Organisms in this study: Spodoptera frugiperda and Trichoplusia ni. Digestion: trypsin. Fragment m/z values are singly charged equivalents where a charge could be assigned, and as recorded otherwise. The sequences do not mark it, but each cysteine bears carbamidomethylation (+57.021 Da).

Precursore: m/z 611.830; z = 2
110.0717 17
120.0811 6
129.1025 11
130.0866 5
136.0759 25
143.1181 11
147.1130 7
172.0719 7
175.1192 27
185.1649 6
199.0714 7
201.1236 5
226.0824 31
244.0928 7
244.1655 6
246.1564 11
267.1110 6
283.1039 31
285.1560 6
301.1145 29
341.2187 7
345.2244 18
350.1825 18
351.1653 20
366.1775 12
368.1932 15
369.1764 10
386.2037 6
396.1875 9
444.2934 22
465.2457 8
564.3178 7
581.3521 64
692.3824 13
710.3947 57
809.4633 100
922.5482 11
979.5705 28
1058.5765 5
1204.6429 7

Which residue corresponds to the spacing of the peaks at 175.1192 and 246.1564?
With a residue mass of 71.0371, alanine (A) matches the gap of 71.0372.

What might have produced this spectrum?
1. ENGIVEHVVAR | confident

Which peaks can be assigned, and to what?
110.0717 (immonium H), 172.0719 (internal NG), 175.1192 (y1), 226.0824 (b2-H2O), 244.0928 (b2), 246.1564 (y2), 267.1110 (internal EH), 283.1039 (b3-H2O), 285.1560 (internal NGI), 301.1145 (b3), 345.2244 (y3), 366.1775 (internal VEH), 396.1875 (b4-H2O), 444.2934 (y4), 465.2457 (internal VEHV), 581.3521 (y5), 692.3824 (y6-H2O), 710.3947 (y6), 809.4633 (y7), 922.5482 (y8), 979.5705 (y9)